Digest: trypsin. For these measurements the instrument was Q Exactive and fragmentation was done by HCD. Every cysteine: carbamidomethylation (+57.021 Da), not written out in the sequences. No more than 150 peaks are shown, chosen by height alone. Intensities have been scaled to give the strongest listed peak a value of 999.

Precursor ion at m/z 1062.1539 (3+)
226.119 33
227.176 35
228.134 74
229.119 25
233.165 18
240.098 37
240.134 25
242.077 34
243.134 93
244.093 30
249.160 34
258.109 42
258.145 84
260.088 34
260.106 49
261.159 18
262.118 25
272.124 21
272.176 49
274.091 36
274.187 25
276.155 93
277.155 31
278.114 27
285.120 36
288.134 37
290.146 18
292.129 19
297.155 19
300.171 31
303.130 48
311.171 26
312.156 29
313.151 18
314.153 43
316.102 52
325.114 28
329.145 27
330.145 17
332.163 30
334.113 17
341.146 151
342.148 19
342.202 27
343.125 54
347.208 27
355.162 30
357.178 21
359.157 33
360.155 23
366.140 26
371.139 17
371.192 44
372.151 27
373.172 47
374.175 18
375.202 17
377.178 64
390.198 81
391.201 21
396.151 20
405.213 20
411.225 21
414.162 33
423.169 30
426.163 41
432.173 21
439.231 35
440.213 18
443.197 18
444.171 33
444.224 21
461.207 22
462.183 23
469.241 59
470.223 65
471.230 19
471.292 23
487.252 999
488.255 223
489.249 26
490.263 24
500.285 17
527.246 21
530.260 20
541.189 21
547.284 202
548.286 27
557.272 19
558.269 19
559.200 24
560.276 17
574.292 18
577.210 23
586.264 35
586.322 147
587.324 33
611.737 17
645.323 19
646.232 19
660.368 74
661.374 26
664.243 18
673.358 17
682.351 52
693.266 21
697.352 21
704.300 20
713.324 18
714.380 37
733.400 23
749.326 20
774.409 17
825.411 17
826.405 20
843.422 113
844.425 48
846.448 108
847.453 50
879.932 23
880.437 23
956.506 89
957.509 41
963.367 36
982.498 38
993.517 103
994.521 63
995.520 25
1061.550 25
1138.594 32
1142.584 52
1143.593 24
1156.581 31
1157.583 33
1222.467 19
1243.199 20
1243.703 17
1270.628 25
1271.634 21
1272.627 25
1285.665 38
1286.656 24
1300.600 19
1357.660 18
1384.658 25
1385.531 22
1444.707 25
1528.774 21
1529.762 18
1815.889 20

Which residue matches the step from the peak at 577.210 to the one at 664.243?
Spacing 87.033 -> serine (S), residue mass 87.032.

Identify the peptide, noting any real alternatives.
- DGSTTDSNGQMQYLLESNTWIEQVPNEK (0.99)

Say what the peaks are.
- 227.176: int. LL
- 228.134: int. QV
- 240.098: int. EQ-H2O
- 242.077: b3-H2O
- 243.134: int. LE
- 244.093: int. NE
- 249.160: int. YL-CO
- 258.109: int. EQ
- 258.145: y2-H2O
- 260.088: b3
- 260.106: int. QM
- 272.176: int. WI-CO
- 276.155: y2
- 277.155: int. YL
- 285.120: int. SNT-H2O
- 288.134: int. TW
- 292.129: int. QY
- 300.171: int. WI
- 303.130: int. SNT
- 311.171: int. VPN
- 341.146: int. PNE
- 342.148: int. PNE isotope
- 343.125: b4-H2O
- 357.178: int. EQV
- 371.192: int. IEQ
- 373.172: y3-NH3
- 374.175: y3-NH3 isotope
- 390.198: y3
- 391.201: y3 isotope
- 405.213: int. QYL
- 423.169: int. MQY
- 432.173: int. ESNT
- 439.231: int. QVPN
- 440.213: int. VPNE
- 444.171: b5-H2O
- 462.183: b5
- 469.241: y4-H2O
- 470.223: y4-NH3
- 471.230: y4-NH3 isotope
- 487.252: y4
- 488.255: y4 isotope
- 530.260: int. TWIE
- 557.272: int. WIEQ
- 559.200: b6-H2O
- 577.210: b6
- 586.322: y5
- 587.324: y5 isotope
- 646.232: b7-H2O
- 664.243: b7
- 697.352: y6-NH3
- 714.380: y6
- 825.411: y7-H2O
- 843.422: y7
- 844.425: y7 isotope
- 956.506: y8
- 957.509: y8 isotope
- 963.367: b10
- 1142.584: y9
- 1143.593: y9 isotope
- 1222.467: b12
- 1385.531: b13
- 1444.707: y12

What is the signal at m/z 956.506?
m/z 956.506 is y8: the last 8 residues (IEQVPNEK), charge 1+.

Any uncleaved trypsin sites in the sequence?
The peptide contains none.

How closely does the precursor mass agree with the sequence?
By calculation the m/z is 1062.1507, which means an error of +3.0 ppm.